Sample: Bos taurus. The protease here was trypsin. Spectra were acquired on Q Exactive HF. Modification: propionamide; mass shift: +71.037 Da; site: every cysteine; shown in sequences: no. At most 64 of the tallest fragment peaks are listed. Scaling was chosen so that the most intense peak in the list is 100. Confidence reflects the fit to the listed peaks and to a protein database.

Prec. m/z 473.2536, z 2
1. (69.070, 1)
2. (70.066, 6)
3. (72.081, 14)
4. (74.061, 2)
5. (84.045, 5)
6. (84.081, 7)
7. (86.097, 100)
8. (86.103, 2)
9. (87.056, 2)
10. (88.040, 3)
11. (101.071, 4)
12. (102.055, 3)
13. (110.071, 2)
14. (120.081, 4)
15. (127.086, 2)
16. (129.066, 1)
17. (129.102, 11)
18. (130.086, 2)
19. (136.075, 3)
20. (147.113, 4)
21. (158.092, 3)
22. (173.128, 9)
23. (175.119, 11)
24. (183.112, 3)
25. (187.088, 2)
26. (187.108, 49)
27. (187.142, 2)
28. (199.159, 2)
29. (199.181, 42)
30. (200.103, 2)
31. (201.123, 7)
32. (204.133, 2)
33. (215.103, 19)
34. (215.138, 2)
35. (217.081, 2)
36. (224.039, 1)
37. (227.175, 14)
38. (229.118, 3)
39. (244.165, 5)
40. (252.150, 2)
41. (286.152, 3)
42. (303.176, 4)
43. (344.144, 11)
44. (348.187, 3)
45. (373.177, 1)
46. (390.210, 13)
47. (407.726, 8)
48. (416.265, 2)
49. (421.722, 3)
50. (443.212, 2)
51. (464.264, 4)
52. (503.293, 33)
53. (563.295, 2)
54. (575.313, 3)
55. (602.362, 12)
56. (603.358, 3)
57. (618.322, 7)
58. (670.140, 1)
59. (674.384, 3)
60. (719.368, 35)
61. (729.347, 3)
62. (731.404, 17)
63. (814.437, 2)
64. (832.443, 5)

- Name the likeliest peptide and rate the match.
  DVEVLSQR, probability 99%

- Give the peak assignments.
  175.12 = y1 | 303.18 = y2 | 390.21 = y3 | 503.29 = y4 | 252.15 = y4++ | 602.36 = y5 | 731.40 = y6 | 215.10 = b2 | 344.14 = b3 | 443.21 = b4 | 158.09 = y1-NH3 | 286.15 = y2-NH3 | 88.04 = a1 | 187.11 = a2 | 173.13 = LS-CO internal | 183.11 = LS-H2O internal | 201.12 = LS internal | 229.12 = VE internal | 72.08 = immonium V | 84.05 = immonium E-H2O | 86.10 = immonium L/I | 101.07 = immonium Q | 102.06 = immonium E

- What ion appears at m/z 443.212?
  The peak at m/z 443.212 is the ion b4, which here means the first 4 residues (DVEV), charge 1+.

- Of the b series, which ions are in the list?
  b2, b3 and b4.